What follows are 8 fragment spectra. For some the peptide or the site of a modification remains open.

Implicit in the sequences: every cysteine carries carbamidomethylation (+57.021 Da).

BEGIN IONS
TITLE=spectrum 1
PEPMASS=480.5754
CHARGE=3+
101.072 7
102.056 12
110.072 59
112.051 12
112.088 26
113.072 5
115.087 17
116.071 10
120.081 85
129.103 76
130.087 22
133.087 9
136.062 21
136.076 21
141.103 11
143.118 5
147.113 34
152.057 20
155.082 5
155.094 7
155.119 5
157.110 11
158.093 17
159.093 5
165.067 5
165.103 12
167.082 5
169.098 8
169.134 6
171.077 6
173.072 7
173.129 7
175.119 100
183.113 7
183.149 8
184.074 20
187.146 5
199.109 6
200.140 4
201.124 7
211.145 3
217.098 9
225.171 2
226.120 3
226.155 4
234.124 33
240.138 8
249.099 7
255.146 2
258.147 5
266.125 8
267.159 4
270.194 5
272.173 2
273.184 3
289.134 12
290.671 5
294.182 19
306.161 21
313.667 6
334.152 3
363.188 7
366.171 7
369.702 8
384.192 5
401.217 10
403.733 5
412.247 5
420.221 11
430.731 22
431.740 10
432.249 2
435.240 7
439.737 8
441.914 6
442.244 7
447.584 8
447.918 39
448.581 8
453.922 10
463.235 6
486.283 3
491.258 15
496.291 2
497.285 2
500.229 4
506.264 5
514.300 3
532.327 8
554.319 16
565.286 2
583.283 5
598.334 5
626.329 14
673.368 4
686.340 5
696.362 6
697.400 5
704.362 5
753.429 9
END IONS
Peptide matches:
  RRPS(+79.97)TASIASASR (confidence 60%)
  RRPSTAS(+79.97)IASASR (confidence 25%)
  RRPST(+79.97)ASIASASR (confidence 15%)
Peak labels for the first candidate:
imm R-17: 112.09
b2^2+: 157.11
y1-17: 158.09
y1: 175.12
b4^2+: 289.13
b5-98^2+: 290.67
b6-18^2+: 366.17
b7-98^2+: 369.70
y4: 420.22
parent-98^3+: 447.92
y5: 491.26
y7-18: 673.37

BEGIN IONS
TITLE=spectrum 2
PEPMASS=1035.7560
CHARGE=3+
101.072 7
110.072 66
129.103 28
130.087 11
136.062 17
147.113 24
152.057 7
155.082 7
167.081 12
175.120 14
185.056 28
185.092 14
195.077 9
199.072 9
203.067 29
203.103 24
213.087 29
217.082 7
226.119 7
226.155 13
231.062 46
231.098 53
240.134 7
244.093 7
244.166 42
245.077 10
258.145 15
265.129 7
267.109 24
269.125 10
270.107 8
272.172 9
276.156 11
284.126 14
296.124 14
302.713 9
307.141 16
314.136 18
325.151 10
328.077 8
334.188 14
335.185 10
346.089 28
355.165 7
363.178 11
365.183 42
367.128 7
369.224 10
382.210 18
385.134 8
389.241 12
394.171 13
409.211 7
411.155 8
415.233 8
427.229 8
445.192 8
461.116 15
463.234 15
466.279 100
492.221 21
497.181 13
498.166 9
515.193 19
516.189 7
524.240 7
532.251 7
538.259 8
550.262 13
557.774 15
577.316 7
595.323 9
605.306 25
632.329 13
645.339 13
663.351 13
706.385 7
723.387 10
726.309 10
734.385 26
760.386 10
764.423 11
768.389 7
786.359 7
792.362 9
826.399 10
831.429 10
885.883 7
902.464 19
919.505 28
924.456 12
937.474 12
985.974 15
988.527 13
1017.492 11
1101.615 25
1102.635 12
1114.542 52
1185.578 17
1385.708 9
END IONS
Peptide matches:
  DDDDSES(+79.97)ADEVPVHESLAPDAAQNEIEK (confidence 60%)
  DDDDS(+79.97)ESADEVPVHESLAPDAAQNEIEK (confidence 25%)
Peak labels for the first candidate:
imm Q: 101.07
imm H: 110.07
y1-18: 129.10
y1-17: 130.09
y1: 147.11
a2: 203.07
b2: 231.06
y2-18: 258.15
y2: 276.16
APD internal: 284.13
b3-18: 328.08
PVH internal: 334.19
b3: 346.09
APDA internal: 355.17
y3: 389.24
b4: 461.12
PVHE internal: 463.23
PVHES internal: 550.26
y10^2+: 557.77
y5: 632.33
PVHESL internal: 663.35
y6: 760.39
y15^2+: 826.40
y7: 831.43
y8: 902.46
y17^2+: 924.46
y9: 1017.49
y10: 1114.54
y11: 1185.58

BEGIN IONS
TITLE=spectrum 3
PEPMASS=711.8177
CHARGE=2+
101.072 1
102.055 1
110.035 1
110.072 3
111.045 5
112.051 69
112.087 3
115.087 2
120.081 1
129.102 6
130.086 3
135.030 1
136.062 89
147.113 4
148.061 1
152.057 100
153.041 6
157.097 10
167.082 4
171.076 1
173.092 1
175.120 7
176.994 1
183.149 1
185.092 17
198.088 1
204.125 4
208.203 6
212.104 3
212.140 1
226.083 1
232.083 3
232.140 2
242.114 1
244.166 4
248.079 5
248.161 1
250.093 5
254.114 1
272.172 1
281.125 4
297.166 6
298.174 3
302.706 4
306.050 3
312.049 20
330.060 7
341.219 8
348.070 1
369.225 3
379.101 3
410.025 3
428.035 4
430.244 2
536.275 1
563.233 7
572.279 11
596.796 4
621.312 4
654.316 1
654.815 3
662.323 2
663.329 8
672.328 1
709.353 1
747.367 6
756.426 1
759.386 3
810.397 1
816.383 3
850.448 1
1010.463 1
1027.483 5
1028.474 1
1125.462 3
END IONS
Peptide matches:
  SPIPNS(+79.97)PNNSSTK (confidence 90%)
Formula: C55H92N17O25P; Precursor error: +1.4 ppm; Residues whose order the peaks leave open: S1-P2, P4-S6, P7-N8, N9-S11
Peak labels:
y1-18: 129.10
y1-17: 130.09
y1: 147.11
a2: 157.10
b2-18: 167.08
b2: 185.09
y2: 248.16
b3: 298.17
y5: 536.28
y10^2+: 563.23
y7: 747.37
y8-98: 816.38
y10-98: 1027.48
y10: 1125.46

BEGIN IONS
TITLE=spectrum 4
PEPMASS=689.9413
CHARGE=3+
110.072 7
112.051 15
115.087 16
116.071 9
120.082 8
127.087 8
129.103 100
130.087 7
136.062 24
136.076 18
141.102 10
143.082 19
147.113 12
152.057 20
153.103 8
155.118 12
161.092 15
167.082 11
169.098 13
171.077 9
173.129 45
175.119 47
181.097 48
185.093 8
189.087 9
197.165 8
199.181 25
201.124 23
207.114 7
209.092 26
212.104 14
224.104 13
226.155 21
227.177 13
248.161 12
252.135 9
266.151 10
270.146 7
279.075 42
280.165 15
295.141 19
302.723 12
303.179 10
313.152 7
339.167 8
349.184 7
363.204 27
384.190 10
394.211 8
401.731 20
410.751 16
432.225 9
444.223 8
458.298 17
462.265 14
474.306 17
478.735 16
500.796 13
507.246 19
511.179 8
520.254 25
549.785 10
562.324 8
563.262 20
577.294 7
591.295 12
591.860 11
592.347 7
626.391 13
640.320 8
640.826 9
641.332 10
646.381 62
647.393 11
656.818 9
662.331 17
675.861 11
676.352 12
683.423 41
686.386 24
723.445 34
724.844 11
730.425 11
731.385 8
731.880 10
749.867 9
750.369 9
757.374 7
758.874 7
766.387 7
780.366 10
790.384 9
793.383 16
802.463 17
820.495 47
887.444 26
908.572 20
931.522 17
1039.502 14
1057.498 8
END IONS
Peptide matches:
  TLREQMAGVDS(+79.97)ET(+79.97)EEGR (confidence 60%)
Peak labels:
y1: 175.12
y3^2+: 181.10
b8^2+: 444.22
b8: 887.44

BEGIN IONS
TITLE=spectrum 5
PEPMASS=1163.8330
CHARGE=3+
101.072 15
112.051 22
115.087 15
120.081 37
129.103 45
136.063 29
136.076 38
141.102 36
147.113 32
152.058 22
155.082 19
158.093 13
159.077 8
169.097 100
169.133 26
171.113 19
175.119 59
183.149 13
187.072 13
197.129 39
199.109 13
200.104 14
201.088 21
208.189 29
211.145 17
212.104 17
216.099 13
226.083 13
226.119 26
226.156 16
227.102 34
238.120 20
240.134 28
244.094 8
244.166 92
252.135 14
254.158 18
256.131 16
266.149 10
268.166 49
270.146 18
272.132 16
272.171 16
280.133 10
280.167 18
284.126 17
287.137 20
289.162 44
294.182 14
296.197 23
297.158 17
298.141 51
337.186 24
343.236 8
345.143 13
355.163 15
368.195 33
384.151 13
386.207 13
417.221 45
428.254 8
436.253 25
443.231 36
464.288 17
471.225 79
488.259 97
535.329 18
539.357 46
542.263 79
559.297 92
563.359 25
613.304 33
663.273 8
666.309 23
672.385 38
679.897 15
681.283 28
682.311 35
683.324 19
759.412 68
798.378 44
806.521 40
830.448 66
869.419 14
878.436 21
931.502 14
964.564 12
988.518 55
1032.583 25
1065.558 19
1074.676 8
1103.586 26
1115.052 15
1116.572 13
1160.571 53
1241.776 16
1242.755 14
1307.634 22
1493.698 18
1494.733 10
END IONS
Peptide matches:
  S(+79.97)SSTGPEAPLTEAEDEDSIGEFGDGTASLAAQNR (confidence 25%)
  SSS(+79.97)TGPEAPLTEAEDEDSIGEFGDGTASLAAQNR (confidence 20%)
  SS(+79.97)STGPEAPLTEAEDEDSIGEFGDGTASLAAQNR (confidence 15%)
  SSST(+79.97)GPEAPLTEAEDEDSIGEFGDGTASLAAQNR (confidence 15%)
Peak labels for the first candidate:
imm Q: 101.07
imm F: 120.08
y1-17: 158.09
y1: 175.12
TGP-18 internal: 238.12
b3-98: 244.09
TGP internal: 256.13
GPE internal: 284.13
y2: 289.16
PEA internal: 298.14
b4-98: 345.14
GPEA internal: 355.16
y3: 417.22
y4: 488.26
y5: 559.30
y6: 672.39
y7: 759.41
y8: 830.45
y9: 931.50
y10: 988.52
y12: 1160.57
y13: 1307.63
y15: 1493.70

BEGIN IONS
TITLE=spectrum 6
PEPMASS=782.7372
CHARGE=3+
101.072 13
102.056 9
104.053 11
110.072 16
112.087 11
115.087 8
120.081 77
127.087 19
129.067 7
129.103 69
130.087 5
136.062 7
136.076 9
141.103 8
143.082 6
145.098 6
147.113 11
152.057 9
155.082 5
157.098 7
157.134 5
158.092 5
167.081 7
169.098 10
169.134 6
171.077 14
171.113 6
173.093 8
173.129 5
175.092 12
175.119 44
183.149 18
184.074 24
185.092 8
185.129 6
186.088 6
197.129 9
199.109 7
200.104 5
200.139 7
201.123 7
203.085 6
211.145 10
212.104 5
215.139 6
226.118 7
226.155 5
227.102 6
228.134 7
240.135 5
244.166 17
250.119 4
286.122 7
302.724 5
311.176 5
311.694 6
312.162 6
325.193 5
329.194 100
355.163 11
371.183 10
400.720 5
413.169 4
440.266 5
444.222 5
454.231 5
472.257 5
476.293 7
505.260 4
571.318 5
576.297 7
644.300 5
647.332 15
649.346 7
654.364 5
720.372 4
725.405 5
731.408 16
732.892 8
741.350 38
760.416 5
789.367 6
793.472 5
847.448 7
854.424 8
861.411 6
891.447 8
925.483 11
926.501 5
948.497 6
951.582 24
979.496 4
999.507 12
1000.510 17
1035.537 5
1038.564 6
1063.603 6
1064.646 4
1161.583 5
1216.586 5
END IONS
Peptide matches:
  RS(+79.97)VLIGGAGVGGGFLALPAEDPGR (confidence 99%)
Formula: C100H165N30O33P; Precursor error: +0.2 ppm; Residues whose order the peaks leave open: R1-I5, G6-G9, V10-G13, A19-E20, P22-G23
Peak labels:
imm E: 102.06
imm R-17: 112.09
imm F: 120.08
y1-17: 158.09
y1: 175.12
GGA internal: 186.09
b3-18^2+: 203.09
IGG internal: 228.13
y3-17: 312.16
b3-98: 325.19
y3: 329.19
y7^2+: 371.18
PAED internal: 413.17
y4: 444.22
y9-18^2+: 454.23
y6: 644.30
b5: 649.35
y7: 741.35
b9-98: 793.47
y8: 854.42
b9: 891.45
y9: 925.48
b21-18^2+: 1000.51
y10: 1038.56
b13-98: 1063.60
b13: 1161.58

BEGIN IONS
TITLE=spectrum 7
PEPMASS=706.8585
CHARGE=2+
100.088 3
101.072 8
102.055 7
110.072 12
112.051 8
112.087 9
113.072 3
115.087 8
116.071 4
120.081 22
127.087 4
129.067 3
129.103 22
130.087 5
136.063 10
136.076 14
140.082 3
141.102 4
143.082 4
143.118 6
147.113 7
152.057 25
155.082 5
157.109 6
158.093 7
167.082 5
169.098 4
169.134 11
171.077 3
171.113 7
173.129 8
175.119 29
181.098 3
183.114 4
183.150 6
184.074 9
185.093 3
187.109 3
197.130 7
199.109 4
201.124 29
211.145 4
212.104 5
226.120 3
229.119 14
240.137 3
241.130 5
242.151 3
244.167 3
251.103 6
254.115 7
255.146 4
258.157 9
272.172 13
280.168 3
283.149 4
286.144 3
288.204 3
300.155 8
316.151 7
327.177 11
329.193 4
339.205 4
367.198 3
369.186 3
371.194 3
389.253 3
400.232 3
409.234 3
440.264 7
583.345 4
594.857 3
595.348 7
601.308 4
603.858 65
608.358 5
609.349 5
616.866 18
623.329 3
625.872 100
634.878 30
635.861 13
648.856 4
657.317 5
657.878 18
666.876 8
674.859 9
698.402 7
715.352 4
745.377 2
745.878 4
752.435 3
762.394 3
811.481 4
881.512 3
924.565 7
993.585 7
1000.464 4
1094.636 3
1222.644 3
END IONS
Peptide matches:
  RTS(+79.97)LIAQLQM(+15.99)R (confidence 90%)
Formula: C55H102N19O20PS; Precursor error: +1.2 ppm; Residues whose order the peaks leave open: R1-T2, S3-I5, A6-M10
Peak labels:
imm Q: 101.07
imm R-17: 112.09
y1-18: 157.11
y1-17: 158.09
y1: 175.12
b2-17: 241.13
b2: 258.16
b3-98: 327.18
b4-98: 440.26
parent-98^2+: 657.88
parent-64^2+: 674.86
y6-17: 745.38
b7-98: 752.44
y6: 762.39
y7-64: 811.48
y8-64: 924.57
b9-98: 993.59

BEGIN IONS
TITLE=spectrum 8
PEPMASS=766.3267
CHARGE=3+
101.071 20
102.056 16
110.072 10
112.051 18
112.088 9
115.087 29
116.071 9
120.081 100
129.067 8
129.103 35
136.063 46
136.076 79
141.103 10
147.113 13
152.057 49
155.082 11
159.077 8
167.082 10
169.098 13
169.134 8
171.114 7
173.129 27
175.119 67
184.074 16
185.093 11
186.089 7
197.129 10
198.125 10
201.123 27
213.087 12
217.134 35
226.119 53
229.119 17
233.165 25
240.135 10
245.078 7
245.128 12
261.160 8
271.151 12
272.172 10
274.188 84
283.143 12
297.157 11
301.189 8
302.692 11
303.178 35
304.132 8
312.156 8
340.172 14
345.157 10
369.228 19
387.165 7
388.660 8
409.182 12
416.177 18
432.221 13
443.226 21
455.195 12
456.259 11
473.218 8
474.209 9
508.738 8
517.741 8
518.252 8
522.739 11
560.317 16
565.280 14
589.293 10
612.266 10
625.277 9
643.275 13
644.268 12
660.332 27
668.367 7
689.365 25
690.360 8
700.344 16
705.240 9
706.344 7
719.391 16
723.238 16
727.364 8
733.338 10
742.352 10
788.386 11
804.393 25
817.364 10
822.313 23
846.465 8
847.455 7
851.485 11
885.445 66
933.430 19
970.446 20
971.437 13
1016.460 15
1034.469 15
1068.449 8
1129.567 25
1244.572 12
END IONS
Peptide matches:
  S(+79.97)SFTEQSTGYPFPQAAEDVR (confidence 20%)
  SSFTEQSTGY(+79.97)PFPQAAEDVR (confidence 15%)
  SS(+79.97)FTEQSTGYPFPQAAEDVR (confidence 15%)
  SSFTEQS(+79.97)TGYPFPQAAEDVR (confidence 15%)
Peak labels for the first candidate:
imm Q: 101.07
imm E: 102.06
imm R-17: 112.09
imm F: 120.08
imm Y: 136.08
y1: 175.12
y2: 274.19
PQA internal: 297.16
b3-98: 304.13
y8^2+: 443.23
y4: 518.25
y10^2+: 565.28
y5: 589.29
PQAAED internal: 612.27
y6: 660.33
y7: 788.39
y8: 885.45
y10: 1129.57

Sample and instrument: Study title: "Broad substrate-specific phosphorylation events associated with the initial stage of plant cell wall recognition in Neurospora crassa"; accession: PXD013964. Organism: Neurospora crassa. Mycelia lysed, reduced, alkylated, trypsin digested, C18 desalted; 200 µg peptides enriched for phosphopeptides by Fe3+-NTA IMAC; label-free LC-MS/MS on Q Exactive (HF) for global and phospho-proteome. Protease used: trypsin.